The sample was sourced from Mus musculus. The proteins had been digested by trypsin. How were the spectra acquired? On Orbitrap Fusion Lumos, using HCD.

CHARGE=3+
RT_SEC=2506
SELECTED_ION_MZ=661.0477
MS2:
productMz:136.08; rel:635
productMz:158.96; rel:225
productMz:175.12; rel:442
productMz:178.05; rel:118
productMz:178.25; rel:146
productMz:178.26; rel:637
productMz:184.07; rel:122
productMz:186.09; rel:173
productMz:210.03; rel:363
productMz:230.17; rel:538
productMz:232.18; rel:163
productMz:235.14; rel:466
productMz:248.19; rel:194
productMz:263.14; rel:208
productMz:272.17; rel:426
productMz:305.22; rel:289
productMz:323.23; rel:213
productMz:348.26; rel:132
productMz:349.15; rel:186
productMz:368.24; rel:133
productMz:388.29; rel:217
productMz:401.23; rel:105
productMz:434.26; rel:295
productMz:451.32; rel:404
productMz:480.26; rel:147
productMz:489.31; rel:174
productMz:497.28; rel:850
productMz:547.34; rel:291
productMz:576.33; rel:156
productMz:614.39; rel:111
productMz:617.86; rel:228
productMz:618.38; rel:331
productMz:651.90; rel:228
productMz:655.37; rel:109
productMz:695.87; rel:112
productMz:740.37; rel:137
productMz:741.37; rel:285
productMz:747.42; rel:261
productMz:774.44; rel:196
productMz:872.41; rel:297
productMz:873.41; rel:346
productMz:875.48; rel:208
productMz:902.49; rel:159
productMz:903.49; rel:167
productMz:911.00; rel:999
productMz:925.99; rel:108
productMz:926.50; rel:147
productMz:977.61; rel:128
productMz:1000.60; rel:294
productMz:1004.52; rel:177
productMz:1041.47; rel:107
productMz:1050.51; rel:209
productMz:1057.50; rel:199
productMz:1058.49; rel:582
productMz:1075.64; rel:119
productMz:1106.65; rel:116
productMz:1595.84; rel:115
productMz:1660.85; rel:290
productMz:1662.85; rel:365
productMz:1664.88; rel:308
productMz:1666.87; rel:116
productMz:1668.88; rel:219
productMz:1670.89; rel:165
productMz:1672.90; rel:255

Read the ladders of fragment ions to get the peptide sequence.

Precursor m/z 661.0477, charge 3+, neutral mass 1980.121 Da.

y-ion series, C-terminus onward, starting at 19.018 (water plus a proton):
y1 175.12: +156.10 = R
y(n) 977.61: +802.49 = a gap, left open
y(n) 1106.65: +129.04 = E
Difference between MH+ and the last y ion: 874.48 = a gap, left open

b ladder (N-terminus first), start = proton (1.007):
b1 434.26: +433.25 = E with the terminal +304.21
b2 547.34: +113.08 = L/I
b3 618.38: +71.04 = A
b4 747.42: +129.04 = E
b5 875.48: +128.06 = Q
b6 1004.52: +129.04 = E

Sequence with mass gaps: (tmtpro)-ELAEQE[gap 802.49]R. L is written for L/I.

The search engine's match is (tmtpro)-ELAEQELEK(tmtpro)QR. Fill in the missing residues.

802.49 = LEK(tmtpro)Q (calculated 802.487)
Total: 1980.114 Da calculated, 1980.121 Da from the precursor.

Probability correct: 99%
Fragment ions: y1 at 175.12 | y3(2+) at 368.24 | y5 at 977.61 | y5(2+) at 489.31 | y6 at 1106.65 | y7(2+) at 617.86 | y10(2+) at 774.44 | b1 at 434.26 | b2 at 547.34 | b3 at 618.38 | b4 at 747.42 | b5 at 875.48 | b6 at 1004.52 | parent-NH3(3+) at 655.37 | intact tag at 305.22